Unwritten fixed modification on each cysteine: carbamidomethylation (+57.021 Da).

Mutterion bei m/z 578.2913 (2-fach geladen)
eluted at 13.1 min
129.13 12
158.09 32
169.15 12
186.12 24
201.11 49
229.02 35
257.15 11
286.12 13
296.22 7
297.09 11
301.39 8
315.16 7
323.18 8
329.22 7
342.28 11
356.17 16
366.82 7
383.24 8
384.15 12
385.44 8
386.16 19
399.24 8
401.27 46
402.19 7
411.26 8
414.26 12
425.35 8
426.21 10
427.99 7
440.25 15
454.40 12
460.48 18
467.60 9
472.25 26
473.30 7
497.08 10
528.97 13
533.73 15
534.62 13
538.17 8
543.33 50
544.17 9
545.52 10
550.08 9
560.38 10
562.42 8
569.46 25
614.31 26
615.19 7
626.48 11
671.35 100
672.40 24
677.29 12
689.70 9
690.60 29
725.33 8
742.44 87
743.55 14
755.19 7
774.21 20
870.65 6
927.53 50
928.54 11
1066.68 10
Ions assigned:
y1-NH3 158.09
a2 201.11
b2 229.02
b3 286.12
y3-H2O 383.24
y3-NH3 384.15
a4 386.16
y3 401.27
y3 M+1 402.19
b4 414.26
y4 472.25
y4 M+1 473.30
y11(2+) 528.97
y5 543.33
y5 M+1 544.17
precursor-H2O(2+) 569.46
y6 614.31
y6 M+1 615.19
y7 671.35
y7 M+1 672.40
y8-NH3 725.33
y8 742.44
y8 M+1 743.55
y9 870.65
y10 927.53
y10 M+1 928.54
Peptide: VEGQAGAAAPER [99%]
PTMs: none | Precursor mass error: +0.0 ppm | Explained intensity: 62% | Protein: MFS transporter (BK022_14770, A0A1S1NZA9) | Taxon: Methylorubrum extorquens

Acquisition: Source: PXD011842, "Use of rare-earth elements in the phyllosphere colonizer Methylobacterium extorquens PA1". Sample species: Methylorubrum extorquens PA1. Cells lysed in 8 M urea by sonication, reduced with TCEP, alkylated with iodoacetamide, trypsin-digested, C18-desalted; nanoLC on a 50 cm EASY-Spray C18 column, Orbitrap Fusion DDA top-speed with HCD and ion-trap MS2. Digestion enzyme: trypsin. Fragmentation: HCD; instrument: Orbitrap Fusion. MS2 resolution: low (0.5 m/z tolerance).